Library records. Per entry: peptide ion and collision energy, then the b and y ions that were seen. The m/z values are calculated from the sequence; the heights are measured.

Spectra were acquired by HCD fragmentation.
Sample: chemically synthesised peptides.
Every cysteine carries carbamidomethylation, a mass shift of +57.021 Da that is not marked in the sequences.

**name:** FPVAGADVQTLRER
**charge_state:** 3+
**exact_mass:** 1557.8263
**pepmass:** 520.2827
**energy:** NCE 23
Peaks
175.1190 [2] <y1>
245.1284 [23] <b2>
344.1969 [12] <b3>
415.2340 [8] <b4>
451.2643 [19] <y7^2+>
472.2554 [1] <b5>
508.7778 [2] <y8^2+>
543.2925 [1] <b6>
544.2964 [4] <y9^2+>
572.8071 [48] <y10^2+>
608.3256 [94] <y11^2+>
657.8599 [100] <y12^2+>
692.8646 [1] <b13^2+>
706.3862 [24] <y13^2+>

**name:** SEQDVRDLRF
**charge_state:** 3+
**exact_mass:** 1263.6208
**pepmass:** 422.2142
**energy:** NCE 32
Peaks
166.0863 [39] <y1>
217.0819 [13] <b2>
322.1874 [4] <y2>
353.7034 [7] <y5^2+>
403.2376 [100] <y6^2+>
435.2714 [60] <y3>
460.7511 [20] <y7^2+>
524.7803 [66] <y8^2+>
550.2984 [10] <y4>
589.3016 [19] <y9^2+>

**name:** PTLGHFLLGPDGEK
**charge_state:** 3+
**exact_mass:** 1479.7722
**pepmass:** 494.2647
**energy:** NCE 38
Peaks
147.1128 [57] <y1>
167.0921 [18] <y3^2+>
199.1077 [31] <b2>
253.6397 [35] <b5^2+>
273.1319 [12] <y5^2+>
276.1554 [7] <y2>
327.1739 [38] <b6^2+>
333.1768 [61] <y3>
369.2133 [7] <b4>
383.7159 [7] <b7^2+>
448.2038 [14] <y4>
488.2609 [8] <y9^2+>
506.2722 [99] <b5>
545.2566 [40] <y5>
556.7904 [11] <y10^2+>
585.3011 [8] <y11^2+>
602.2780 [100] <y6>
653.3406 [27] <b6>
715.3621 [60] <y7>
766.4246 [8] <b7>
828.4462 [29] <y8>
975.5146 [19] <y9>

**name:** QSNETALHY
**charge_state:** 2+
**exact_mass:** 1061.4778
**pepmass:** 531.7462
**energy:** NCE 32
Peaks
182.0812 [19] <y1>
216.0979 [13] <b2>
319.1401 [100] <y2>
330.1408 [1] <b3>
432.2242 [32] <y3>
441.2092 [6] <b8^2+>
459.1834 [1] <b4>
503.2613 [38] <y4>
604.3090 [46] <y5>
631.2682 [2] <b6>
733.3515 [16] <y6>
744.3522 [2] <b7>
847.3945 [24] <y7>
881.4112 [3] <b8>
934.4265 [14] <y8>

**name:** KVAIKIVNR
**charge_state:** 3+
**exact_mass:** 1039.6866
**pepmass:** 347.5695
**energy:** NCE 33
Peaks
175.1190 [39] <y1>
228.1707 [2] <b2>
289.1619 [26] <y2>
299.2078 [7] <b3>
315.2083 [13] <y5^2+>
371.7503 [3] <y6^2+>
388.2303 [100] <y3>
407.2689 [6] <y7^2+>
412.2918 [6] <b4>
456.8031 [4] <y8^2+>
501.3144 [86] <y4>
540.3868 [3] <b5>
629.4093 [50] <y5>
742.4934 [10] <y6>
813.5305 [5] <y7>

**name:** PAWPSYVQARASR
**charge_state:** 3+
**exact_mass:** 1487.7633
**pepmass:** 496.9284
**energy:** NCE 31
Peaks
169.0972 [15] <b2>
175.1190 [5] <y1>
262.1510 [1] <y2>
333.1881 [1] <y3>
355.1765 [5] <b3>
394.2303 [1] <y7^2+>
452.2292 [1] <b4>
475.7620 [4] <y8^2+>
519.2780 [8] <y9^2+>
567.8044 [100] <y10^2+>
614.3171 [1] <b11^2+>
660.8440 [30] <y11^2+>
696.3625 [24] <y12^2+>
787.4533 [1] <y7>

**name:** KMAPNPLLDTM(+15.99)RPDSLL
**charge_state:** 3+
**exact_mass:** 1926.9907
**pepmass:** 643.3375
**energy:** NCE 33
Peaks
132.1019 [43] <y1>
245.1860 [7] <y2>
260.1427 [2] <b2>
271.6414 [5] <b5^2+>
320.1678 [13] <b6^2+>
331.1798 [13] <b3>
376.7098 [2] <b7^2+>
424.2207 [2] <y7^2+>
428.2326 [2] <b4>
542.2755 [100] <b5>
639.3283 [3] <b6>
692.8574 [2] <b12^2+>
693.8685 [2] <y12^2+>
700.3988 [4] <y6>
752.4124 [13] <b7>
798.8973 [6] <b14^2+>
842.4133 [10] <b15^2+>
847.4342 [3] <y7>
865.4964 [2] <b8>
898.9553 [4] <b16^2+>
900.4551 [1] <y16^2+>
948.4819 [4] <y8>
980.5234 [3] <b9>
1063.5088 [8] <y9>
1176.5929 [6] <y10>

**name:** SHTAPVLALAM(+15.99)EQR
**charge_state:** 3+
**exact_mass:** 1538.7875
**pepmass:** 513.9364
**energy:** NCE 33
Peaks
175.1190 [12] <y1>
225.0982 [19] <b2>
247.6215 [4] <b5^2+>
290.1314 [4] <y4^2+>
297.1557 [3] <b6^2+>
303.1775 [27] <y2>
325.6500 [8] <y5^2+>
326.1459 [14] <b3>
353.6978 [17] <b7^2+>
382.1920 [8] <y6^2+>
389.2163 [16] <b8^2+>
397.1830 [42] <b4>
432.2201 [20] <y3>
445.7584 [3] <b9^2+>
474.2526 [1] <y8^2+>
494.2358 [15] <b5>
579.2555 [46] <y4>
593.3042 [90] <b6>
650.2927 [100] <y5>
706.3882 [49] <b7>
763.3767 [42] <y6>
777.4254 [55] <b8>
834.4138 [34] <y7>
890.5094 [3] <b9>
947.4979 [6] <y8>

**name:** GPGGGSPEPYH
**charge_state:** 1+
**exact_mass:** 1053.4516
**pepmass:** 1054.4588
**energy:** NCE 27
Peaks
156.0768 [22] <y1>
269.1244 [2] <b4>
319.1401 [5] <y2>
326.1459 [2] <b5>
413.1779 [8] <b6>
416.1928 [100] <y3>
510.2307 [6] <b7>
545.2354 [4] <y4>
639.2733 [69] <b8>
642.2882 [97] <y5>
729.3203 [14] <y6>
736.3260 [5] <b9>
786.3417 [10] <y7>
843.3632 [20] <y8>
899.3893 [60] <b10>
900.3846 [59] <y9>
997.4374 [10] <y10>

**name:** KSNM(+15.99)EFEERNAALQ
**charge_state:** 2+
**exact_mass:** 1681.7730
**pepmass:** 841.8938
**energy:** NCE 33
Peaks
147.0764 [100] <y1>
216.1343 [16] <b2>
260.1605 [55] <y2>
330.1772 [10] <b3>
331.1976 [5] <y3>
477.2126 [3] <b4>
506.2080 [1] <b8^2+>
584.2586 [4] <b9^2+>
606.2552 [7] <b5>
641.2800 [13] <b10^2+>
672.3787 [25] <y6>
676.7986 [28] <b11^2+>
677.3088 [12] <y11^2+>
712.3171 [80] <b12^2+>
753.3236 [5] <b6>
768.8592 [55] <b13^2+>
882.3662 [9] <b7>
930.4639 [33] <y8>
1011.4088 [4] <b8>
1077.5323 [46] <y9>
1206.5750 [28] <y10>
1353.6104 [3] <y11>
1423.6271 [3] <b12>
1467.6533 [3] <y12>
1554.6853 [3] <y13>

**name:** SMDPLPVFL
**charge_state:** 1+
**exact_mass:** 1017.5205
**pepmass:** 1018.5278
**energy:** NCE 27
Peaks
219.0798 [1] <b2>
279.1703 [38] <y2>
334.1067 [9] <b3>
378.2387 [3] <y3>
431.1595 [24] <b4>
475.2915 [100] <y4>
544.2435 [17] <b5>
588.3755 [3] <y5>
641.2963 [4] <b6>
685.4283 [12] <y6>
740.3647 [14] <b7>
800.4553 [2] <y7>
887.4332 [10] <b8>